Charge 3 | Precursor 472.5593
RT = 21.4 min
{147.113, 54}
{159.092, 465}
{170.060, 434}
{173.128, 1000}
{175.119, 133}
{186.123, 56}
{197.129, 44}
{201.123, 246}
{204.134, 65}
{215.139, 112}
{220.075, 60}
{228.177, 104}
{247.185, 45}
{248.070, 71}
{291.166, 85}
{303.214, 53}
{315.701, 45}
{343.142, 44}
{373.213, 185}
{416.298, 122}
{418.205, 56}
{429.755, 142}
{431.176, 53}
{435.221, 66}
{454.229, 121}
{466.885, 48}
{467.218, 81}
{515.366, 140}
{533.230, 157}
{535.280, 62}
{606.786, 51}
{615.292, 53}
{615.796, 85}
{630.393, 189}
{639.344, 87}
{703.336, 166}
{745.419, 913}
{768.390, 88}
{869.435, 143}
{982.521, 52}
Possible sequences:
1) WC(cam)SLTEK(cam)YSGK (strong, 90%)
PTMs: carbamidomethylation on C2 and carbamidomethylation on K7 | Chemical formula: C62H94N16O20S | Calculated mass: 1414.6551 Da | Precursor mass error: +0.7 ppm | Intensity explained: 26% | Bond coverage: 10 of 10 | Protein match: Fibronectin type-II domain-containing protein (LOC100070087, A0A3Q2HNU3) | Position in protein: 67-77 | Organism: Equus caballus
Annotated peaks: y1 147.113, immonium W 159.092, y2-H2O 186.123, y2 204.134, y3 291.166, y7++ 435.221, y4 454.229, precursor-NH3+++ 466.885, precursor-NH3+++ M+1 467.218, y9++ 535.280, y10-NH3++ 606.786, y10++ 615.292, y5 639.344, y6 768.390, y7 869.435, y8 982.521

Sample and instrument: The sample material stems from Equus caballus. Recorded for this sample: material: seminal plasma. The digesting enzyme was trypsin. The mass spectrometer used was Q Exactive HF, with HCD as the fragmentation method.